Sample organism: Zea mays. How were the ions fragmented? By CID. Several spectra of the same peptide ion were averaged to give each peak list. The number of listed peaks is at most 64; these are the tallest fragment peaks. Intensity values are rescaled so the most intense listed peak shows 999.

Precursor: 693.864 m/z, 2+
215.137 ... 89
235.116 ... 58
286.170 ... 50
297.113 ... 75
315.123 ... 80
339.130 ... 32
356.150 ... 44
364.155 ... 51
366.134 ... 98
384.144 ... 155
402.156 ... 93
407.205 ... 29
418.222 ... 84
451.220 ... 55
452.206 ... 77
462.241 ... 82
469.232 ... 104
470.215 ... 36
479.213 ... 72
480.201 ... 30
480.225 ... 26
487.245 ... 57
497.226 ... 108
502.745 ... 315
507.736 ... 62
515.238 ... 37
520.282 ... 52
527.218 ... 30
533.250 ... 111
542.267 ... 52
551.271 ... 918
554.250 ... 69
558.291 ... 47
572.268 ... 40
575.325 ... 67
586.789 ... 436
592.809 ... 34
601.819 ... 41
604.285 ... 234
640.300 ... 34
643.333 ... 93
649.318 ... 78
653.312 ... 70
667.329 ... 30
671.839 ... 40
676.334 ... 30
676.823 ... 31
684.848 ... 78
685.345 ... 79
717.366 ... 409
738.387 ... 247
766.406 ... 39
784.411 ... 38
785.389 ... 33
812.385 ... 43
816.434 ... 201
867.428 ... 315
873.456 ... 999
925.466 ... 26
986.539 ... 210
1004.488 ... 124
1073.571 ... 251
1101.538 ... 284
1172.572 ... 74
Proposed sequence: TLAPHEYIGMVR
Est. probability: 0.99
Next best: n/a
Modifications: none | Chemical formula: C62H99N17O17S | Intensity explained: 47% | Bond coverage: 8 of 11 | Residues the ladder does not order: G9-R12
Annotated peaks: b_2+ (215.14), PH internal (235.12), b_3+ (286.17), PHE internal (364.16), y_4+ (462.24), y_8++ (502.75), b_5+ (520.28), PHEY internal (527.22), y_9-H2O++ (542.27), y_9++ (551.27), y_5-NH3+ (558.29), y_5+ (575.33), y_10++ (586.79), PHEYI internal (640.30), y_11++ (643.33), b_6+ (649.32), precursor-H2O++ (684.85), precursor-NH3++ (685.35), y_6+ (738.39), b_7+ (812.39), y_7+ (867.43), b_8+ (925.47), y_8+ (1004.49), y_9+ (1101.54), y_10+ (1172.57)